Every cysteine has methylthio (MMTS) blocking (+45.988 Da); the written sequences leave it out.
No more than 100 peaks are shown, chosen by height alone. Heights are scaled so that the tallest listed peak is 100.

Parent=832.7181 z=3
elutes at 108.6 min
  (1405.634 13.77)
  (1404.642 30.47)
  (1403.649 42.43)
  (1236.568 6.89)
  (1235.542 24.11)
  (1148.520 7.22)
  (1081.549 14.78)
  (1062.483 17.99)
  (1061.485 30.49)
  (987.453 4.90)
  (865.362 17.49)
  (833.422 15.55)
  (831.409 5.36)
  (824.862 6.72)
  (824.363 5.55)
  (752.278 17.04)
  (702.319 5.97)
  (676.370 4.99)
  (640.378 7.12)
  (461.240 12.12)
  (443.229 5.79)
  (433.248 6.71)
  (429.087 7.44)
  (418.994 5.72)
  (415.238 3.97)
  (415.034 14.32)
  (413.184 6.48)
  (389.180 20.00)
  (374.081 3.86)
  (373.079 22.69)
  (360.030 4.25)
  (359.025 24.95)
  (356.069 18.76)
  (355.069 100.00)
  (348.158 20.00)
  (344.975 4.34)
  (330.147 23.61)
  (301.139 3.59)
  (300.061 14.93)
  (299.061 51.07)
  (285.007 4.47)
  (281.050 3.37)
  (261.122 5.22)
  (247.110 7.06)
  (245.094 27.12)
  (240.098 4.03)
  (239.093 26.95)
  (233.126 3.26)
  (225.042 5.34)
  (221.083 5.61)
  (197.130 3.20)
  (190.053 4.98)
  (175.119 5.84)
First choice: VM[+15.9949]TIPYQPM[+15.9949]PASSPVICAGGQDR (secure, 99%)
Formula: C105H170N28O34S4
Mass error: +0.3 ppm
Explained intensity: 43%
Bonds covered: 11 of 22
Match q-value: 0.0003
Order not shown by the fragments: V1-M2, P5-Q7, P8-M9, P10-A11, P14-V15, C17-D22
Annotation:
ion	m/z
y1	175.119
b2	247.110
b3-H2O	330.147
b3	348.158
int PYQ	389.180
int PM[+15.9949]PA	413.184
a4	433.248
b4-H2O	443.229
b4	461.240
y14²⁺	702.319
y7	752.278
y16²⁺	824.363
y16²⁺ isotope	824.862
y8	865.362
y10	1061.485
y10 isotope	1062.483
y11	1148.520
y12	1235.542
y14	1403.649
y14 isotope	1404.642
y14 2nd isotope	1405.634

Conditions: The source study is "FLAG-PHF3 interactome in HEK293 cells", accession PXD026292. Organism: Homo sapiens. Sample details: strain: HEK293T; material: cells (anti-FLAG immunoprecipitate); treatment: empty vector control; time: 48 h after transfection; extract: glycine eluate, trypsin digest. Digested with trypsin. Instrument used: Q Exactive. Fragmentation used: HCD.